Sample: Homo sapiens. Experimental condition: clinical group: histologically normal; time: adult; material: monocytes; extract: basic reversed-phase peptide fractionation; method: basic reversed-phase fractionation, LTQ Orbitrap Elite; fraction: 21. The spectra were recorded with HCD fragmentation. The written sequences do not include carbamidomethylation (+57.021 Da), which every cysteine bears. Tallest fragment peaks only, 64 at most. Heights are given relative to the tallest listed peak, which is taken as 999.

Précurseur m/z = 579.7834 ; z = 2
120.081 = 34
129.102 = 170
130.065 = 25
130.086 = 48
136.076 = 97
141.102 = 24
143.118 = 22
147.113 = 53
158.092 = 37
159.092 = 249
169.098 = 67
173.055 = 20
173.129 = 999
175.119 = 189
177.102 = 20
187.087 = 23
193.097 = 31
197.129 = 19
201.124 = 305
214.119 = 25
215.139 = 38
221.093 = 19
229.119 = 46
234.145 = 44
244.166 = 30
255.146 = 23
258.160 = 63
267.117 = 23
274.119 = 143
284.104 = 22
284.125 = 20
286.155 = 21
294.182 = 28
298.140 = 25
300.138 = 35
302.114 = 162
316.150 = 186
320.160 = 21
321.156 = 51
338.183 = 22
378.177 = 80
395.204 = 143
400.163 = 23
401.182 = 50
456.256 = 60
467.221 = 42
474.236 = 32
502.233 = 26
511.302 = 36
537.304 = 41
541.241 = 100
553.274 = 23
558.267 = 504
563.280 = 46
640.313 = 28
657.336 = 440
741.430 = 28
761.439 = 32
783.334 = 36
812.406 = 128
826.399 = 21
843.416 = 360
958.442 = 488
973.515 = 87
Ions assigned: 175.119 y(1) +R; 338.183 y(2) +Y; 395.204 y(3) +G; 558.267 y(4) +Y; 657.336 y(5) +V; 843.416 y(6) +W; 958.442 y(7) +D; 201.124 b(2) +SL; 316.150 b(3) +D; 502.233 b(4) +W; 158.092 y(1)-NH3; 321.156 y(2)-NH3; 378.177 y(3)-NH3; 541.241 y(4)-NH3; 640.313 y(5)-NH3; 298.140 b(3)-H2O; 173.129 a(2); 474.236 a(4); 193.097 internal-YG-CO; 221.093 internal-YG; 229.119 internal-LD; 258.160 internal-WV-CO; 274.119 internal-DW-CO; 286.155 internal-WV; 302.114 internal-DW; 320.160 internal-VYG; 401.182 internal-DWV; 136.076 imm Y; 159.092 imm W
Interpretation: SLDWVYGYR [99%]
Formula: C55H75N13O15
Monoisotopic mass: 1157.5506 Da
Mass error: +1.5 ppm
Matched intensity: 78%
Backbone bonds with an ion: 7 of 8
Protein: Echinoderm microtubule-associated protein-like 3 (EML3, Q32P44)
Residues: 249-257
Species: Homo sapiens
Measured neutral mass: 1157.552 Da
Order not shown by the fragments: S1-L2